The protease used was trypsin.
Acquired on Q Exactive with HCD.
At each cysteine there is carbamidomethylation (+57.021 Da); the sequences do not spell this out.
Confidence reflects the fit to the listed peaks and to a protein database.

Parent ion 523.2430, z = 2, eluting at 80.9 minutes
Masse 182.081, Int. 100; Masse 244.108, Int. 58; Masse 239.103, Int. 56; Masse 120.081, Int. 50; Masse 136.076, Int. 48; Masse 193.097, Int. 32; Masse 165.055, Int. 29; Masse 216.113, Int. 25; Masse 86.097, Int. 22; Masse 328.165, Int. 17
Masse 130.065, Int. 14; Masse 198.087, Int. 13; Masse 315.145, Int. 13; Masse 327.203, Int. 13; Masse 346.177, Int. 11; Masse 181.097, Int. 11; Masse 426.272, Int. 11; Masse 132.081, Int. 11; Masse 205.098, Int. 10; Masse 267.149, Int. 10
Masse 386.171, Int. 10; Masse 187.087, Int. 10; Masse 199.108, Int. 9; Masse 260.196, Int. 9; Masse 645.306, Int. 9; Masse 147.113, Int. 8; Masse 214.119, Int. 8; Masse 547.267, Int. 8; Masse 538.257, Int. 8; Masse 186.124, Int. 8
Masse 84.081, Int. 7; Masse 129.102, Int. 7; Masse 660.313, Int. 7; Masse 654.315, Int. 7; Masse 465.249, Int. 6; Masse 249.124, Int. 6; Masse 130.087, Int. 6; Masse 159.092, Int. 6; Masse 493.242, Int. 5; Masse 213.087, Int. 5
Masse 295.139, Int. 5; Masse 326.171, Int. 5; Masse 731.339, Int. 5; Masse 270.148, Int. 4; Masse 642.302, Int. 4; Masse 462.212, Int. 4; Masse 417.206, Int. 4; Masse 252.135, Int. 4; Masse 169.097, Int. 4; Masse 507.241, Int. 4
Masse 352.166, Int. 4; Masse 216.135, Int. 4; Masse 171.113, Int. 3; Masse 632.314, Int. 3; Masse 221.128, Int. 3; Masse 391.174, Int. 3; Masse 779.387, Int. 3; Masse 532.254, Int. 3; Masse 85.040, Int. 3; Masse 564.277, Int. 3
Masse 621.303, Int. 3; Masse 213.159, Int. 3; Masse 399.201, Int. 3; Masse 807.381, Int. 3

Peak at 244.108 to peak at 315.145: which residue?
Between the peaks lies a gap of 71.037, matching alanine (A), for which the residue mass is 71.037.

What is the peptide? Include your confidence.
GWAPTFFGY, probability 0.98

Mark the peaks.
182.081 -> y1 | 244.108 -> b2 | 239.103 -> y2 | 120.081 -> immonium F | 136.076 -> immonium Y | 216.113 -> a2 | 328.165 -> int(PTF-H2O) | 315.145 -> b3 | 346.177 -> int(PTF) | 181.097 -> int(PT-H2O) | 205.098 -> int(FG) | 386.171 -> y3 | 199.108 -> int(PT) | 660.313 -> b6 | 249.124 -> int(TF) | 159.092 -> immonium W | 493.242 -> int(PTFF) | 731.339 -> y6 | 642.302 -> b6-H2O | 169.097 -> int(AP) | 352.166 -> int(FFG) | 171.113 -> int(PT-CO) | 221.128 -> int(TF-CO) | 779.387 -> a7 | 807.381 -> b7

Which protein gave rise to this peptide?
Phosphate carrier protein, mitochondrial (PSYICH_LOCUS10492, A0A9P0CVK1), residues 118 to 126.

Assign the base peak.
The signal at m/z 182.081 corresponds to y1, namely the last residue (Y), charge 1+.

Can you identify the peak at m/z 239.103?
Identity of m/z 239.103: y2 - the last 2 residues (GY), charge 1+.

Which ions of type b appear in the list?
b2, b3, b6 and b7.